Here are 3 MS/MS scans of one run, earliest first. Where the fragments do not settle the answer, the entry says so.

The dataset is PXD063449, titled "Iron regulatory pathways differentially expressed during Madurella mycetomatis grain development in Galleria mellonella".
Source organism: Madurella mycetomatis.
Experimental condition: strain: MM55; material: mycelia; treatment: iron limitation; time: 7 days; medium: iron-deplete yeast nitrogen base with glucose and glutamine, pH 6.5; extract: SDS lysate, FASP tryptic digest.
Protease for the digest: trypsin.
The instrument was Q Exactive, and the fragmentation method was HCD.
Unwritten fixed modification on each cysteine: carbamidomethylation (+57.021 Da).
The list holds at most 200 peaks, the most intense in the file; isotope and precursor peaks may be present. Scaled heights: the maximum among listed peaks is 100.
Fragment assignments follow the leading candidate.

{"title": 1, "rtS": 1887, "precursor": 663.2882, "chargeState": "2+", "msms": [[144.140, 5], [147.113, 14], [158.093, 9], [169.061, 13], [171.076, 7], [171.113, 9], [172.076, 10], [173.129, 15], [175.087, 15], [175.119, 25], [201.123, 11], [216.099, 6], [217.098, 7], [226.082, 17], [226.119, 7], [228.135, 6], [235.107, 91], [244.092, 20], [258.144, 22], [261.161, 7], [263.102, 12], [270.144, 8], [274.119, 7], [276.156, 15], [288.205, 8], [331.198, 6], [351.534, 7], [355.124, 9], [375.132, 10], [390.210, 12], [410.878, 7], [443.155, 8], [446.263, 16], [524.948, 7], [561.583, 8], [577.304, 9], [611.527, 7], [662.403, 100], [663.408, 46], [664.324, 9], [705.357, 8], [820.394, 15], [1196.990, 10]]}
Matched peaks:
ion	m/z
y1 +K	147.11
y2 +E	276.16
y4 +AV	446.26
y5 +M	577.30
y6 +Q	705.36
y7 +D	820.39
b2 +DF	263.10
y2-18	258.14
a2	235.11
internal AV	171.11
internal NE-28	216.10
internal NE-18	226.08
internal NE	244.09
internal DQM	375.13
Likeliest peptide: DFNEDQMAVEK
Probability correct: 99%
Modified residues: none | Organism: Madurella mycetomatis | Neutral mass: 1324.562 Da | Order not shown by the fragments: D1-F2, N3-E4, A8-V9

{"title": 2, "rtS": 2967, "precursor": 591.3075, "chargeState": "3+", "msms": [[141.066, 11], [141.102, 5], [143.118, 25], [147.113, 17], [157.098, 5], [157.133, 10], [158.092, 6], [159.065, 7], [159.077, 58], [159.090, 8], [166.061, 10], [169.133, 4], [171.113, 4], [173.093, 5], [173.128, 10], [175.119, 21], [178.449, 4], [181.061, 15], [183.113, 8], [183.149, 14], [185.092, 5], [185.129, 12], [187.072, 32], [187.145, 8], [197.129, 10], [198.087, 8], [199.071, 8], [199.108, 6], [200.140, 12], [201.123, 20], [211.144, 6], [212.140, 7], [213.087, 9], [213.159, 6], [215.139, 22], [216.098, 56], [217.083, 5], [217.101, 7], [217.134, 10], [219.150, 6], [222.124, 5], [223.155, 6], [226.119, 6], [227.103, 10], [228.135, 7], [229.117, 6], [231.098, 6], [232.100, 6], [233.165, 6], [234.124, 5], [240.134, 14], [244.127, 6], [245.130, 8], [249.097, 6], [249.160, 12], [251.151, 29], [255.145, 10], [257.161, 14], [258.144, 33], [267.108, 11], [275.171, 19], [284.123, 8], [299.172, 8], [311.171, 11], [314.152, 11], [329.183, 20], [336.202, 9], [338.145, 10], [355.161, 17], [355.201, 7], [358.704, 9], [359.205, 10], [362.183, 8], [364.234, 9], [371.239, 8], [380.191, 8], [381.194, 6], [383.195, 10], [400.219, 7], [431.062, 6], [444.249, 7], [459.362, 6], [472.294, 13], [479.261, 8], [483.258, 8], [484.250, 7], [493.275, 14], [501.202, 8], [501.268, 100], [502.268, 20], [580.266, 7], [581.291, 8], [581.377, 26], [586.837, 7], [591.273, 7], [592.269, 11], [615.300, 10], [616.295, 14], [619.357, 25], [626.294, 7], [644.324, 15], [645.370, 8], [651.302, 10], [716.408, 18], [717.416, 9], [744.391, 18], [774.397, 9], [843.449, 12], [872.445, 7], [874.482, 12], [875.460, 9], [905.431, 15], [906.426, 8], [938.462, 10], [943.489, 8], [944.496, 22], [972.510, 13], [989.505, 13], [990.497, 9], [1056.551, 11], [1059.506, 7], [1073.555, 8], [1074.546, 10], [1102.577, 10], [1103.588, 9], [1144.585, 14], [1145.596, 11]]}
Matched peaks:
ion	m/z
y1 +K	147.11
y2 +Q	275.17
y4 +PE	501.27
y5 +D	616.30
y6 +K	744.39
y7 +V	843.45
y8 +T	944.50
y9 +E	1073.56
y10 +A	1144.59
b2 +N[Deamidated]A	187.07
y2-18	257.16
y2-17	258.14
y4-18	483.26
b4-18	383.20
a2	159.08
internal NLA	299.17
internal LTN-18	311.17
internal LTN	329.18
internal PEQ	355.16
internal ALTN	400.22
internal TVKD	444.25
y4 13C	502.27
y10 13C	1145.60
Likeliest peptide: N[Deamidated]ALTNLAETVKDPEQK
Probability correct: 65%
Also possible: NALTN[Deamidated]LAETVKDPEQK [20%]
Organism: Madurella mycetomatis | Neutral mass: 1770.901 Da

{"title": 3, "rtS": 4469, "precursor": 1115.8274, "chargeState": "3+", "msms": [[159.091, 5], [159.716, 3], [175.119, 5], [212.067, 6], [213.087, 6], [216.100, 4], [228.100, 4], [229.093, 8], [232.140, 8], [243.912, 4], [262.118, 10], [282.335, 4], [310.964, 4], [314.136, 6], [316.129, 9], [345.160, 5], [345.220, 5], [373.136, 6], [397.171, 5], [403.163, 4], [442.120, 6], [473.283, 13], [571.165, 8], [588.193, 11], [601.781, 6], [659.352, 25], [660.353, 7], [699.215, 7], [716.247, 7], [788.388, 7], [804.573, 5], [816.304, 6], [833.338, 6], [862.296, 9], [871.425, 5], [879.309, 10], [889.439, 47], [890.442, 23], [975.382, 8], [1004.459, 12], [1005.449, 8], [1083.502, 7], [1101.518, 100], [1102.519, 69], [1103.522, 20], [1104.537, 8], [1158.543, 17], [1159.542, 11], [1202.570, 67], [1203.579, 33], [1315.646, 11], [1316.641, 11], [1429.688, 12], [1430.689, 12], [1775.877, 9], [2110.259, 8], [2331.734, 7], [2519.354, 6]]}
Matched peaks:
ion	m/z
y1 +R	175.12
y2 +G	232.14
y3 +L	345.22
y4 +Q	473.28
y6 +GE	659.35
y7 +E	788.39
y8 +T	889.44
y9 +D	1004.46
y10 +P	1101.52
y11 +T	1202.57
y11^2+	601.78
y12 +I	1315.65
y13 +N	1429.69
y21^2+	1083.50
b2 +NN	229.09
b5 +DDE	588.19
b6 +Q	716.25
b7 +Y	879.31
y8-18	871.43
b2-17	212.07
b4-17	442.12
b5-17	571.17
b6-17	699.22
a3	316.13
internal PD	213.09
internal SAG	216.10
internal FN	262.12
internal TPD	314.14
internal DEQ	373.14
internal WES	403.16
imm. W	159.09
y6 13C	660.35
y8 13C	890.44
y10 13C	1102.52
y10 13C2	1103.52
y11 13C	1203.58
y12 13C	1316.64
y13 13C	1430.69
Likeliest peptide: NNDDEQYIWESSAGGTFNITPDTEGEQLGR via the M+2 peak
Probability correct: 99%
Modified residues: none | Organism: Madurella mycetomatis | Neutral mass: 3344.460 Da (M+2 peak) | Order not shown by the fragments: D3-E5, I8-W9, E10-F17, G25-E26